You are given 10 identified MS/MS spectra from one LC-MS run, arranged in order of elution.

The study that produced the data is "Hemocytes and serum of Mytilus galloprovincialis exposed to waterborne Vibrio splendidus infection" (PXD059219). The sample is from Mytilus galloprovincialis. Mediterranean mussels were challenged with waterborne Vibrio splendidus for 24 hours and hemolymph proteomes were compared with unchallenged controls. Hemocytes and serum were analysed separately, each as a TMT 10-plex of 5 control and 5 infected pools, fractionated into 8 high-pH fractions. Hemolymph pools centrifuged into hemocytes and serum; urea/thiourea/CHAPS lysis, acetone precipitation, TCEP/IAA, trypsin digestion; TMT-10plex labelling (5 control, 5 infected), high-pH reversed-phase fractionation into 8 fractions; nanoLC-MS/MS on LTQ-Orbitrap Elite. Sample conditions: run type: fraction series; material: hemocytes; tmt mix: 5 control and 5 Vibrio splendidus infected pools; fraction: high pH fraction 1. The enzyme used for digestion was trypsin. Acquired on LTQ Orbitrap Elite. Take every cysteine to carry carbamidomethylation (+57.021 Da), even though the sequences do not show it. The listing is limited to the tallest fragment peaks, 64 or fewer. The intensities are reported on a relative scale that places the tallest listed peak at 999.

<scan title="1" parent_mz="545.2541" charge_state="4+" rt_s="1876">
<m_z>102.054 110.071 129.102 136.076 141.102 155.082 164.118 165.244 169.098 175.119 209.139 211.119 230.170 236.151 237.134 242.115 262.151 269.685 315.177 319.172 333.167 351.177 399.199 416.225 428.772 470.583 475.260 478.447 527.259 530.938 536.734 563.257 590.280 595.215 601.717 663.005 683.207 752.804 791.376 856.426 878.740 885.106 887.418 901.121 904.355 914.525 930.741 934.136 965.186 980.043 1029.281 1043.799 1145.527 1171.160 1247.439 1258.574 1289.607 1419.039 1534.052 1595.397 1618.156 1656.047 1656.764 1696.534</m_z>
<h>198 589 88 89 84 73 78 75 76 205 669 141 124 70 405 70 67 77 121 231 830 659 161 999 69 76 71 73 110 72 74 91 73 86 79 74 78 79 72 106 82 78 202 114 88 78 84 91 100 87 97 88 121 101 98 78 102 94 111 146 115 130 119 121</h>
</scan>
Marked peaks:
* 175.12 = y1 +R
* 262.15 = y2 +S
* 319.17 = y3 +G
* 416.23 = y4 +P
* 887.42 = y9
* 237.13 = b2 +HV
* 351.18 = b3 +N
* 563.26 = b5 +PD
* 399.20 = y4-NH3
* 527.26 = y5-H2O
* 333.17 = b3-H2O
* 209.14 = a2
* 155.08 = int(PG)
* 242.12 = int(PGS)
* 102.05 = immonium E
* 110.07 = immonium H
Plausible peptides:
  HVNPDSNDNAARPSSAEPGSR 0.90
Modifications: none

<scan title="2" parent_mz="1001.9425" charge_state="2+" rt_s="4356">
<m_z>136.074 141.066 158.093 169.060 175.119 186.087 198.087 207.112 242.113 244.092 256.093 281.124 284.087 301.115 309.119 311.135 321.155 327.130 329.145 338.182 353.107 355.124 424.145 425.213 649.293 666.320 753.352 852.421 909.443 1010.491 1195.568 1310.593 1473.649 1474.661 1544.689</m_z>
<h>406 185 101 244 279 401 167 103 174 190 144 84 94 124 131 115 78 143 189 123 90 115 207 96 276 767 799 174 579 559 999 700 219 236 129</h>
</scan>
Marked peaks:
* 175.12 = y1 +R
* 338.18 = y2 +Y
* 425.21 = y3 +S
* 666.32 = y6 +PGS
* 753.35 = y7 +S
* 852.42 = y8 +V
* 909.44 = y9 +G
* 1010.49 = y10 +T
* 1195.57 = y12 +GQ
* 1310.59 = y13 +D
* 1473.65 = y14 +Y
* 1544.69 = y15 +A
* 186.09 = b2 +AN
* 321.16 = y2-NH3
* 649.29 = y6-NH3
* 169.06 = b2-NH3
* 355.12 = b4-NH3
* 158.09 = a2
* 242.11 = int(SPG)
* 244.09 = int(NE)
* 301.12 = int(NEG)
* 329.15 = int(SPGS)
* 136.07 = immonium Y
* 1474.66 = y14 isotope
Plausible peptides:
  ANEGSAYDGQTGVSPGSSYR 0.99
Modifications: none

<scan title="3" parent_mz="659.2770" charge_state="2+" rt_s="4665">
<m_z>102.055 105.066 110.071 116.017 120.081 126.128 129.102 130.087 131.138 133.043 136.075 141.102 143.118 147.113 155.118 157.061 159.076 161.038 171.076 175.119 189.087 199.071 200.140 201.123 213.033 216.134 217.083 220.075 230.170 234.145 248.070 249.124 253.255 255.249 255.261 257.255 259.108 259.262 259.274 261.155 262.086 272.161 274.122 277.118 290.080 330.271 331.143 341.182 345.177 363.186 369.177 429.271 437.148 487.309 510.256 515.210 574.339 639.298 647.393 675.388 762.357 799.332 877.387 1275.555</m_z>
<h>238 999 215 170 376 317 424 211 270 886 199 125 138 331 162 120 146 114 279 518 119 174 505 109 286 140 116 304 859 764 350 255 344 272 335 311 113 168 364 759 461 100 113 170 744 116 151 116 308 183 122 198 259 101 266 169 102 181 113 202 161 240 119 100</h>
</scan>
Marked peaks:
* 147.11 = y1 +K
* 234.15 = y2 +S
* 363.19 = y3 +E
* 510.26 = y4 +F
* 639.30 = y5 +E
* 799.33 = y6 +C
* 248.07 = b2 +SC
* 129.10 = y1-H2O
* 130.09 = y1-NH3
* 216.13 = y2-H2O
* 345.18 = y3-H2O
* 220.08 = a2
* 272.16 = int(TGL)
* 331.14 = int(GLC)
* 437.15 = int(CEF)
* 102.06 = immonium E
* 120.08 = immonium F
* 133.04 = immonium C(cam)
Plausible peptides:
  SCTGLCEFESK 0.99
Modifications: only the fixed ones

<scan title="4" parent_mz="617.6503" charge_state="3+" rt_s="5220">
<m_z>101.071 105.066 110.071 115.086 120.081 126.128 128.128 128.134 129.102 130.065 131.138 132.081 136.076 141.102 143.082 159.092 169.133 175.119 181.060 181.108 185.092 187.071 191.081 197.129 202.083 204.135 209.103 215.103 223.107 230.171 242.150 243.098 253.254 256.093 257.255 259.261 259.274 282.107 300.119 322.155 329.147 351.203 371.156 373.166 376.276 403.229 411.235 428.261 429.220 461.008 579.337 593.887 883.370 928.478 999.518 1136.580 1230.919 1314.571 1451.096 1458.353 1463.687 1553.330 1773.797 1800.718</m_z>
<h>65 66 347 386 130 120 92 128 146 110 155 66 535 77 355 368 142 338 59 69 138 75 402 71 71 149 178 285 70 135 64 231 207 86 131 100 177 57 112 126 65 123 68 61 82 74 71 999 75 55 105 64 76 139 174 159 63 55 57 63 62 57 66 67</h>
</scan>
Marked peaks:
* 175.12 = y1 +R
* 428.26 = y4 +PVG
* 928.48 = y9
* 999.52 = y10 +A
* 1136.58 = y11 +H
* 143.08 = b2 +AA
* 329.15 = b4 +AD
* 411.24 = y4-NH3
* 115.09 = a2
* 110.07 = immonium H
Plausible peptides:
  AAADTTLAHATANVDPVGR 0.90
Modifications: none

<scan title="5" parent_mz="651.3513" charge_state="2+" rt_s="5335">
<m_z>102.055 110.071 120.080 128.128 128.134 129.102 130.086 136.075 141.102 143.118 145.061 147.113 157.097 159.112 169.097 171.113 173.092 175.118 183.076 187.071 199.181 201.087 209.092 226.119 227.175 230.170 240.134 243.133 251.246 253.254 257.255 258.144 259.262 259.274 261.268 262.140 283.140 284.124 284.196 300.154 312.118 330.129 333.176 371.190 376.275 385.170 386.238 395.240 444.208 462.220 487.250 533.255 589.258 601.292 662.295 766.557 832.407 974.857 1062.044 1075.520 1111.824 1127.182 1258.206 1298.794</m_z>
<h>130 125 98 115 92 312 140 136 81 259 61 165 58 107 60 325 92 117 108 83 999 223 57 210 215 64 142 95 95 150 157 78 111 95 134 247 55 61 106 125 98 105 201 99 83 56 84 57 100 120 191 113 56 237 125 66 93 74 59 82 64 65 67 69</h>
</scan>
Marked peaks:
* 147.11 = y1 +K
* 262.14 = y2 +D
* 333.18 = y3 +A
* 462.22 = y4 +E
* 533.26 = y5 +A
* 662.30 = y6 +E
* 832.41 = y8 +GI
* 1075.52 = y11 +GSV
* 227.18 = b2 +II
* 284.20 = b3 +G
* 129.10 = y1-H2O
* 130.09 = y1-NH3
* 444.21 = y4-H2O
* 199.18 = a2
* 240.13 = int(IGS-H2O)
* 258.14 = int(IGS)
* 300.15 = int(GIE)
* 312.12 = int(EAE-H2O)
* 330.13 = int(EAE)
* 371.19 = int(GIEA)
* 102.06 = immonium E
Plausible peptides:
  IIGSVGIEAEADK 0.99
Modifications: none

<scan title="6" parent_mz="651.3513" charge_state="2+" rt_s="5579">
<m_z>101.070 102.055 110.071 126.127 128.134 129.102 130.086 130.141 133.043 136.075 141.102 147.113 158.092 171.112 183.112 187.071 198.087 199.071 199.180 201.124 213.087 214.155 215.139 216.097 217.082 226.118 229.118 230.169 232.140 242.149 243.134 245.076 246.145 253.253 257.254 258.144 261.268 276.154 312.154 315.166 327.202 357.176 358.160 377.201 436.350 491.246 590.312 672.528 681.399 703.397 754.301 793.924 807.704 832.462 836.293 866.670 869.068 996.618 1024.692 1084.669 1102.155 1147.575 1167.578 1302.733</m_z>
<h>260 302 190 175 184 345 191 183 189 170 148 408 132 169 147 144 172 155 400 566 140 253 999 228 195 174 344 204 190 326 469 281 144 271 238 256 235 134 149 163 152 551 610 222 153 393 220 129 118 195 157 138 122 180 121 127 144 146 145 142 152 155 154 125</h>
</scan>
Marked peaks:
* 147.11 = y1 +K
* 276.15 = y2 +E
* 377.20 = y3 +T
* 491.25 = y4 +N
* 590.31 = y5 +V
* 703.40 = y6 +L
* 243.13 = b2 +IE
* 358.16 = b3 +D
* 129.10 = y1-H2O
* 130.09 = y1-NH3
* 258.14 = y2-H2O
* 215.14 = a2
* 315.17 = int(VNT)
* 327.20 = int(LVN)
* 357.18 = int(DLQ)
* 101.07 = immonium Q
* 102.06 = immonium E
Plausible peptides:
  IEDLQLVNTEK 0.99
Modifications: none

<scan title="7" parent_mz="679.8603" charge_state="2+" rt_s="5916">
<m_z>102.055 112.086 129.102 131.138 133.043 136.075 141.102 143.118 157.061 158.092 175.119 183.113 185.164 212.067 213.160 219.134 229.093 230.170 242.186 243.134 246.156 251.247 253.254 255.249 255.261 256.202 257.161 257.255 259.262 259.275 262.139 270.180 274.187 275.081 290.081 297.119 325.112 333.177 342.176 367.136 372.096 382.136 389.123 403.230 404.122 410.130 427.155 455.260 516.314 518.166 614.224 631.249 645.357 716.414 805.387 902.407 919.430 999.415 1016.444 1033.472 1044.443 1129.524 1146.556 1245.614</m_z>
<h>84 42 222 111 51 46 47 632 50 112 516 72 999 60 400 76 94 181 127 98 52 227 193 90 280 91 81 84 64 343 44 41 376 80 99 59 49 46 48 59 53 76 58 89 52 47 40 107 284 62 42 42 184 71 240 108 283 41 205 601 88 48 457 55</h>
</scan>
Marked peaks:
* 175.12 = y1 +R
* 274.19 = y2 +V
* 403.23 = y3 +E
* 516.31 = y4 +L
* 645.36 = y5 +E
* 805.39 = y6 +C
* 919.43 = y7 +N
* 1033.47 = y8 +N
* 1146.56 = y9 +I
* 1245.61 = y10 +V
* 213.16 = b2 +IV
* 158.09 = y1-NH3
* 257.16 = y2-NH3
* 902.41 = y7-NH3
* 1016.44 = y8-NH3
* 1129.52 = y9-NH3
* 185.16 = a2
* 229.09 = int(NN)
* 243.13 = int(EL)
* 275.08 = int(NC)
* 290.08 = int(CE)
* 342.18 = int(INN)
* 389.12 = int(NNC)
* 404.12 = int(NCE)
* 518.17 = int(NNCE)
* 102.06 = immonium E
* 112.09 = immonium R-NH3
* 133.04 = immonium C(cam)
Plausible peptides:
  IVINNCELEVR 0.99
Modifications: only the fixed ones

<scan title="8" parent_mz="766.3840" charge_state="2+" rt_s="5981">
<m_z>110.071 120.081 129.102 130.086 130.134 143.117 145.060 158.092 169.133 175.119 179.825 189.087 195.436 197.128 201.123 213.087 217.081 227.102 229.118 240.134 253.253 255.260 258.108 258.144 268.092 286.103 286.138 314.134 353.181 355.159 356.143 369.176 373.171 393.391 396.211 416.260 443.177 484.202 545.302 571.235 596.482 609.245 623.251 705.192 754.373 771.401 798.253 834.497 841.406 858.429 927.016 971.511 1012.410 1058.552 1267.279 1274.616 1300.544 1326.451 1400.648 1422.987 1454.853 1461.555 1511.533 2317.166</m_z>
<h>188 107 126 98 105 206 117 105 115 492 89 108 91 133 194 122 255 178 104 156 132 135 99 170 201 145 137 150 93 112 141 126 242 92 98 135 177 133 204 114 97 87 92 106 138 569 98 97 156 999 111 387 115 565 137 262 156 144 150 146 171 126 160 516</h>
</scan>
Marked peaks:
* 175.12 = y1 +R
* 416.26 = y3 +QL
* 545.30 = y4 +E
* 771.40 = y6 +PE
* 971.51 = y8 +IS
* 1058.55 = y9 +S
* 1274.62 = y11 +DT
* 145.06 = b2 +SG
* 258.14 = b3 +L
* 373.17 = b4 +D
* 158.09 = y1-NH3
* 754.37 = y6-NH3
* 841.41 = y7-NH3
* 240.13 = b3-H2O
* 355.16 = b4-H2O
* 189.09 = int(TS)
* 201.12 = int(SI)
* 217.08 = int(DT)
* 227.10 = int(PE)
* 229.12 = int(LD)
* 258.11 = int(EQ)
* 286.14 = int(GLD)
* 314.13 = int(SPE)
* 356.14 = int(PEE)
* 443.18 = int(SPEE)
* 484.20 = int(PEEQ)
Plausible peptides:
  SGLDTSISPEEQLR 0.99
Modifications: none

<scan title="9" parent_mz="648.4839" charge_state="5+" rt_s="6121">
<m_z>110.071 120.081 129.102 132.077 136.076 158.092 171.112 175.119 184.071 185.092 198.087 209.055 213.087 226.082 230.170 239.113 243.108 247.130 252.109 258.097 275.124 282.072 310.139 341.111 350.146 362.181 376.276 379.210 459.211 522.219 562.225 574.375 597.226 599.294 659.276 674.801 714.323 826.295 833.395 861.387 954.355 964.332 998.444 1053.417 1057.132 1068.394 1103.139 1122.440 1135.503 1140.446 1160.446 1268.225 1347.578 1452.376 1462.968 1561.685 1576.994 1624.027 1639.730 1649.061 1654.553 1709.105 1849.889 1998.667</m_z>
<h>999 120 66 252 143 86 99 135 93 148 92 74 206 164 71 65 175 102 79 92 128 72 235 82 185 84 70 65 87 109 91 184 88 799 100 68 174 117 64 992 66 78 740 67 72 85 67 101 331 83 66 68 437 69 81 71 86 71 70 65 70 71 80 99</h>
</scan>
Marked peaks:
* 175.12 = y1 +R
* 379.21 = y3 +FG
* 599.29 = y5 +GY
* 714.32 = y6 +D
* 861.39 = y7 +F
* 998.44 = y8 +H
* 1135.50 = y9 +H
* 1347.58 = y11 +PD
* 243.11 = b2 +NQ
* 954.36 = b8
* 1068.39 = b9 +N
* 158.09 = y1-NH3
* 362.18 = y3-NH3
* 226.08 = b2-NH3
* 341.11 = b3-NH3
* 185.09 = int(PD-CO)
* 213.09 = int(PD)
* 239.11 = int(TH)
* 247.13 = int(HH-CO)
* 252.11 = int(HN)
* 275.12 = int(HH)
* 310.14 = int(PPD)
* 350.15 = int(PDH)
* 522.22 = int(PPDPD)
* 562.23 = int(PDPDH)
* 659.28 = int(PPDPDH)
* 110.07 = immonium H
* 120.08 = immonium F
* 136.08 = immonium Y
Plausible peptides:
  NQDNEDTHNINSVTPPDPDHHFDGYFGR 0.90
Modifications: none

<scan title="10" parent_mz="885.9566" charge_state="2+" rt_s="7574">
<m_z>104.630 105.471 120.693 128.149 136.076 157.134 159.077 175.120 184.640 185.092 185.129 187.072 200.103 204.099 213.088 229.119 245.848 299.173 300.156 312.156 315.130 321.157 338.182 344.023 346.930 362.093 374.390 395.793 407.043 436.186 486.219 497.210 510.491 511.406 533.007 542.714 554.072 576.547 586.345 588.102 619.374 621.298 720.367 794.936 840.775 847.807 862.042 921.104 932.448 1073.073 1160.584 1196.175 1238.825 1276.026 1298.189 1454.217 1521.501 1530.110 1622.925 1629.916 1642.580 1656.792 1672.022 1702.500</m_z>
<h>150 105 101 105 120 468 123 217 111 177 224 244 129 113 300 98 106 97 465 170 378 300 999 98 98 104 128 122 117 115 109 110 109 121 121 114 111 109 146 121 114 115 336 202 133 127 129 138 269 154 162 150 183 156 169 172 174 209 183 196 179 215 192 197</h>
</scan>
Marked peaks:
* 175.12 = y1 +R
* 338.18 = y2 +Y
* 621.30 = y5 +APD
* 720.37 = y6 +V
* 932.45 = y8 +PD
* 185.13 = b2 +AI
* 300.16 = b3 +D
* 321.16 = y2-NH3
* 436.19 = y3-NH3
* 157.13 = a2
* 312.16 = int(PDV)
* 315.13 = int(DAQ)
* 136.08 = immonium Y
Plausible peptides:
  AIDAQILNPDVAPDYR 0.90
Modifications: none